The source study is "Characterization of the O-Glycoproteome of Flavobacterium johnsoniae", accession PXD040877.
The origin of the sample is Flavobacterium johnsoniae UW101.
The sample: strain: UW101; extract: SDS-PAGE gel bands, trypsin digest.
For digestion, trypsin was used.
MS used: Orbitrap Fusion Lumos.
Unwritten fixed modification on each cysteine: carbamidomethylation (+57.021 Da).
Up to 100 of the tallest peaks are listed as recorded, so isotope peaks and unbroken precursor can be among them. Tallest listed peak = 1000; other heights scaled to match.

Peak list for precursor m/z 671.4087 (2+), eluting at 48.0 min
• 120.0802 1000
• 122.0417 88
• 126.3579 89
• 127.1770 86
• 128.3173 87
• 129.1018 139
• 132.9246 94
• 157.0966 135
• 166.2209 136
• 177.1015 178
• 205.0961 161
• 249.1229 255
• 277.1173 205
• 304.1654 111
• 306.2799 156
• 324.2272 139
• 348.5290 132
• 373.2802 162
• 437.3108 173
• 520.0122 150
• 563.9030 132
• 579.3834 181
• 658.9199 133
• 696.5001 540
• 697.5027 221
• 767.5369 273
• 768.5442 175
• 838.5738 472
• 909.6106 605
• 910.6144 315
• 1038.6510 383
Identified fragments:
m/z 120.0802: imm F
m/z 129.1018: a2
m/z 157.0966: b2
m/z 177.1015: int. GF-CO
m/z 205.0961: int. GF
m/z 249.1229: int. FE-CO
m/z 277.1173: int. FE
m/z 304.1654: b3
m/z 324.2272: int. PLI
m/z 373.2802: y3
m/z 437.3108: int. PLII
m/z 696.5001: y6
m/z 697.5027: y6 isotope
m/z 767.5369: y7
m/z 768.5442: y7 isotope
m/z 838.5738: y8
m/z 909.6106: y9
m/z 910.6144: y9 isotope
m/z 1038.6510: y10
Proposed peptide: VGFEAAAPLIIIK
Reliability: high
Modifications: none; Precursor error: -2.9 ppm; Share of listed intensity explained: 79%; Cleavages seen: 7 of 12; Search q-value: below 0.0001; Stretches of unproven order: V1-G2, P8-I10, I11-K13